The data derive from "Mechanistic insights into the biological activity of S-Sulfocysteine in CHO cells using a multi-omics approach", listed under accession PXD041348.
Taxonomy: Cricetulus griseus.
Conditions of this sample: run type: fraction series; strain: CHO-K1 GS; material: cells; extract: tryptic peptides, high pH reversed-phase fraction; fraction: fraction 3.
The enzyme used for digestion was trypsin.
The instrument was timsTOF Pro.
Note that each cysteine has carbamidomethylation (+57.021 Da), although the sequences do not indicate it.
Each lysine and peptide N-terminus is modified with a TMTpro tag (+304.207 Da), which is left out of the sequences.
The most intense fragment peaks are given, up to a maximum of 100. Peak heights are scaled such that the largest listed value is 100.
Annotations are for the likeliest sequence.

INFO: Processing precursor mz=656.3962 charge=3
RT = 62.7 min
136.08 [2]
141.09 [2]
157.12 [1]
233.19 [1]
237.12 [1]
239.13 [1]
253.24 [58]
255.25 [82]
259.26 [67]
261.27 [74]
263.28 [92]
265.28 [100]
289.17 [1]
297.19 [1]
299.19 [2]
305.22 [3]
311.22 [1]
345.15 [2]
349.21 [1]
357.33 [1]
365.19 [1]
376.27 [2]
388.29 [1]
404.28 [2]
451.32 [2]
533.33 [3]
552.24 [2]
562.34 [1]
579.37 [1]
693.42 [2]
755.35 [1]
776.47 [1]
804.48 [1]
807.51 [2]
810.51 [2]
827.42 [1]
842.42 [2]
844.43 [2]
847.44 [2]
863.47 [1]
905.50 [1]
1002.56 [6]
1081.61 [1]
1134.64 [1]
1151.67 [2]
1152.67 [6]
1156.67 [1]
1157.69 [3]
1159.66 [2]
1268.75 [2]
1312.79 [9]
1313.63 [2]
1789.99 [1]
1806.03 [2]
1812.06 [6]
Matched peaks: 404.28 = b1, 451.32 = y1, 533.33 = b2, 562.34 = y2-NH3, 579.37 = y2, 693.42 = y3, 905.50 = y5, 1002.56 = y6
What it could be:
1. VEKPPDNQK (0.90)
Modifications: only the fixed ones
Theoretical neutral mass: 1966.1669 Da
Matched intensity: 3%
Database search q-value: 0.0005
From protein: THO complex subunit 2 (Thoc2, A0A8C2M7L1)
Neutral mass: 1966.167 Da
Order not shown by the fragments: P5-D6